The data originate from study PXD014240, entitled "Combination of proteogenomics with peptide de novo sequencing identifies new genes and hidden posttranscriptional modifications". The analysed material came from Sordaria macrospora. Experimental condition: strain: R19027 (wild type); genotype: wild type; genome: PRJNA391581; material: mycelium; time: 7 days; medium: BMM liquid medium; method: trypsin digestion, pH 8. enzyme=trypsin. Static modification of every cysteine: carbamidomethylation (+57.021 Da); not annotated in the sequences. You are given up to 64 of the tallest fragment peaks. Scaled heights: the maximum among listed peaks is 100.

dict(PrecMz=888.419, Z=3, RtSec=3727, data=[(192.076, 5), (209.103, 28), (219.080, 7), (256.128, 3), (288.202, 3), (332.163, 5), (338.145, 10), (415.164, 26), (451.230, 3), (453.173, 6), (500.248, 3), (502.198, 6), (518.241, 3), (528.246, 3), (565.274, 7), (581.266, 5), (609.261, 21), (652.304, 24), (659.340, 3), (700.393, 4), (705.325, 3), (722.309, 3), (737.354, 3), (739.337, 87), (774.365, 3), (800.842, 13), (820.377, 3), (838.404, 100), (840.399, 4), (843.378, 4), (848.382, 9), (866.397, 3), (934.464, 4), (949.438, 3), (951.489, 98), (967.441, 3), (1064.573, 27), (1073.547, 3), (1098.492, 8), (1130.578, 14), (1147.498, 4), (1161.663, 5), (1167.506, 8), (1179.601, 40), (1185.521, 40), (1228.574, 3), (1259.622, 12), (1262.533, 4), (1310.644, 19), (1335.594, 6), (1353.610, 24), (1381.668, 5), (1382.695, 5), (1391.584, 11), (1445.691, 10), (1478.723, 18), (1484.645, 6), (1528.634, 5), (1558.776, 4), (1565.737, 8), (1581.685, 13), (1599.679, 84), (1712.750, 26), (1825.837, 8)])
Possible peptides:
#1 AHEDGVKETMSPAMDILVSSNFER: 99%
Modified residues: none; Calculated mass: 2662.2367 Da; Share of listed intensity explained: 84%; Taxon: Sordaria macrospora
Fragment ions: [(209.103, "b2"), (256.128, "internal SPA"), (338.145, "b3"), (415.164, "internal PAMD"), (451.230, "y3"), (453.173, "b4"), (528.246, "internal PAMDI"), (565.274, "y4"), (581.266, "a6"), (609.261, "b6"), (652.304, "y5"), (722.309, "y6-17"), (737.354, "b7"), (739.337, "y6"), (838.404, "y7"), (840.399, "y15-17^2+"), (848.382, "b8-18"), (866.397, "b8"), (934.464, "y8-17"), (949.438, "b9-18"), (951.489, "y8"), (967.441, "b9"), (1064.573, "y9"), (1098.492, "b10"), (1167.506, "b11-18"), (1179.601, "y10"), (1185.521, "b11"), (1310.644, "y11"), (1335.594, "b13-18"), (1353.610, "b13"), (1381.668, "y12"), (1478.723, "y13"), (1484.645, "b14"), (1581.685, "b15-18"), (1599.679, "b15"), (1712.750, "b16"), (1825.837, "b17")]
Probably mixed in: AM(ox)IWEGSVLDANEGIR (2+, m/z 888.93): b2 219.080, y2 288.202, b3 332.163, b4 518.241, y11 1130.578, y12 1259.622, y13 1445.691, y14 1558.776